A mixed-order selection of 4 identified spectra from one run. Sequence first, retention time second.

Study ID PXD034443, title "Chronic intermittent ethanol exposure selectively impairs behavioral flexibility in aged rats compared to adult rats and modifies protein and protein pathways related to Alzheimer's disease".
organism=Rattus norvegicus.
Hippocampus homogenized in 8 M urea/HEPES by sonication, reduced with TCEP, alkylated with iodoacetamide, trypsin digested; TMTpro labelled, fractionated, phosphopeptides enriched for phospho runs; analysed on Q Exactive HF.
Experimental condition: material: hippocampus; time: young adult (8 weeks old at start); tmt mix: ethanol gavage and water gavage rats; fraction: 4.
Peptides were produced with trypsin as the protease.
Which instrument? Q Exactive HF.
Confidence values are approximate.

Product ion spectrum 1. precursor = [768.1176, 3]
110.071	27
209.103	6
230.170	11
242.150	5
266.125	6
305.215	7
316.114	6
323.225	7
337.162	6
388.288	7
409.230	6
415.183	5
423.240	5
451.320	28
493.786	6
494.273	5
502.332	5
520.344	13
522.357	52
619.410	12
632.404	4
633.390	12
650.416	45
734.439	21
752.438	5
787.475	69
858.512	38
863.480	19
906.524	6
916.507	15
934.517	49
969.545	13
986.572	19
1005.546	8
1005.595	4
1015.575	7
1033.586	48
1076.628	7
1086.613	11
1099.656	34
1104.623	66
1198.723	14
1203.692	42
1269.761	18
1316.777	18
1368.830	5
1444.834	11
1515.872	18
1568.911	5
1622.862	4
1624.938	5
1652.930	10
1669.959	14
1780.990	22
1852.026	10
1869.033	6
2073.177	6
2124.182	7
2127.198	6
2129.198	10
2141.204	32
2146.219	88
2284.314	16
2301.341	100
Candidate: SK(tmtpro)VDEAVAVLQAHQAK(tmtpro)
How sure: firm
Matched peaks: 110.071 = immonium H, 209.103 = internal-AH, 242.150 = internal-LQ, 266.125 = internal-HQ, 305.215 = tag ion, 316.114 = internal-DEA, 337.162 = internal-QAH, 415.183 = internal-VDEA, 423.240 = b5-H2O++, 451.320 = y1, 493.786 = y6++, 502.332 = b2-H2O, 520.344 = b2, 522.357 = y2, 619.410 = b3, 632.404 = y3-H2O, 633.390 = y3-NH3, 650.416 = y3, 734.439 = b4, 787.475 = y4, 858.512 = y5, 863.480 = b5, 906.524 = a6, 916.507 = b6-H2O, 934.517 = b6, 969.545 = y6-NH3, 986.572 = y6, 1005.595 = a7, 1015.575 = b7-H2O, 1033.586 = b7, 1076.628 = a8, 1086.613 = b8-H2O, 1099.656 = y7, 1104.623 = b8, 1198.723 = y8, 1203.692 = b9, 1269.761 = y9, 1316.777 = b10, 1368.830 = y10, 1444.834 = b11, 1515.872 = b12, 1568.911 = y12, 1624.938 = a13, 1652.930 = b13, 1780.990 = b14, 1852.026 = b15
Eluted at 67.5 min

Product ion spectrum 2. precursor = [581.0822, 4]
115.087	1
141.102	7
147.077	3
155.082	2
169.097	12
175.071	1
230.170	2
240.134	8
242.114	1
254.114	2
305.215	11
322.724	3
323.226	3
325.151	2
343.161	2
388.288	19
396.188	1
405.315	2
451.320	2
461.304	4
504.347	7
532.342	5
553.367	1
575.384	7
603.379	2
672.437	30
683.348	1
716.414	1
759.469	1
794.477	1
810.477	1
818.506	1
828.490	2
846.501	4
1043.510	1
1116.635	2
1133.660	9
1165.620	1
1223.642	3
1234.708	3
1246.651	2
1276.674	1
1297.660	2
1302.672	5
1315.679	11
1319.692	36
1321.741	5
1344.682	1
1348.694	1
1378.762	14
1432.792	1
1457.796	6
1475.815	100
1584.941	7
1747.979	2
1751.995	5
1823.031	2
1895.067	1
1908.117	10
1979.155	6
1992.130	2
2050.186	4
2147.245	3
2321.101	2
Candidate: SSPAAK(tmtpro)PGSTPSRPSSAK(tmtpro)
How sure: firm
Matched peaks: 141.102 = internal-PA-CO, 147.077 = a2, 155.082 = internal-PG, 169.097 = internal-PA, 175.071 = b2, 240.134 = internal-PAA, 242.114 = internal-PGS, 254.114 = b3-H2O, 305.215 = tag ion, 325.151 = b4-H2O, 343.161 = b4, 396.188 = b5-H2O, 451.320 = y1, 504.347 = y2-H2O, 575.384 = internal-AAK(tmtpro), 672.437 = internal-PAAK(tmtpro), 716.414 = y16+++, 818.506 = a6, 828.490 = b6-H2O, 846.501 = b6, 1116.635 = y8-NH3, 1133.660 = y8, 1234.708 = y9, 1321.741 = y10, 1378.762 = y11, 1457.796 = y12-H2O, 1475.815 = y12, 1908.117 = y13, 1979.155 = y14, 2050.186 = y15, 2147.245 = y16
Eluted at 28.6 min

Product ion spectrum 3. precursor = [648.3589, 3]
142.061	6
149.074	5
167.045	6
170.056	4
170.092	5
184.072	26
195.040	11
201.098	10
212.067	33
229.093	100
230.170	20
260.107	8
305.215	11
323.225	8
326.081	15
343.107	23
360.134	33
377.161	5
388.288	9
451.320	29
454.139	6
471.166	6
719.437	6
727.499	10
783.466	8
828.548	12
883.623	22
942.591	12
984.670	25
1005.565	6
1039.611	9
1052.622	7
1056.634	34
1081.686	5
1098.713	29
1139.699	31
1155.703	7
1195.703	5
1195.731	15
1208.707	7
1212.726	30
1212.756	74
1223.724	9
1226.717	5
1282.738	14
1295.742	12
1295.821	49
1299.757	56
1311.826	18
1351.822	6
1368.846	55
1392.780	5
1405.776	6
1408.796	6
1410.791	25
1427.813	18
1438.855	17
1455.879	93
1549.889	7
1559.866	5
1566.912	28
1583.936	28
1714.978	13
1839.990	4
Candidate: NNMQSGVNNTK(tmtpro)K(tmtpro)
How sure: firm
Matched peaks: 201.098 = a2, 212.067 = b2-NH3, 229.093 = b2, 260.107 = internal-MQ, 305.215 = tag ion, 343.107 = b3-NH3, 360.134 = b3, 451.320 = y1, 471.166 = b4-NH3, 719.437 = y8-H2O++, 783.466 = y9-H2O++, 883.623 = y2, 984.670 = y3, 1081.686 = y4-NH3, 1098.713 = y4, 1195.731 = y5-NH3, 1212.756 = y5, 1311.826 = y6, 1351.822 = y7-NH3, 1368.846 = y7, 1438.855 = y8-NH3, 1455.879 = y8, 1566.912 = y9-NH3, 1583.936 = y9, 1714.978 = y10
Eluted at 29.6 min

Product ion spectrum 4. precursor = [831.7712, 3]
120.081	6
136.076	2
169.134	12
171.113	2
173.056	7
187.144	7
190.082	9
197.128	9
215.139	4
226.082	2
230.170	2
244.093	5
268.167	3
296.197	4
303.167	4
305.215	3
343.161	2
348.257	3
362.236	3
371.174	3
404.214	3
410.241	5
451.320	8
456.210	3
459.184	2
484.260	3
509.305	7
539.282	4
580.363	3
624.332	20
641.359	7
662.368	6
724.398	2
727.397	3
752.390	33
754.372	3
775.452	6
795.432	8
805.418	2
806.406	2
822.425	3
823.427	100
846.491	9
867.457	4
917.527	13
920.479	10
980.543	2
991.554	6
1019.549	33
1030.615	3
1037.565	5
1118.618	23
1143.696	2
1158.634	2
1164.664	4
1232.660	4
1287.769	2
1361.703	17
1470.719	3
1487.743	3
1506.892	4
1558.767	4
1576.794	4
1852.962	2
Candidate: (tmtpro)-GFDQAPVVNESGAILGMVTLGN
How sure: firm
Matched peaks: 120.081 = immonium F, 169.134 = internal-PV-CO, 171.113 = internal-LG, 173.056 = y2-NH3, 187.144 = internal-TL-CO, 190.082 = y2, 197.128 = internal-PV, 215.139 = internal-TL, 244.093 = internal-DQ, 268.167 = internal-APV, 296.197 = internal-PVV, 303.167 = y3, 305.215 = tag ion, 343.161 = internal-VNE, 362.236 = b1, 404.214 = y4, 410.241 = internal-PVVN, 509.305 = b2, 539.282 = internal-PVVNE, 624.332 = b3, 724.398 = a4, 752.390 = b4, 795.432 = a5, 805.418 = b5-H2O, 806.406 = b5-NH3, 823.427 = b5, 920.479 = b6, 991.554 = a7, 1019.549 = b7, 1118.618 = b8, 1232.660 = b9, 1361.703 = b10, 1487.743 = b12-H2O, 1576.794 = b13, 1852.962 = y19-NH3
Eluted at 107.8 min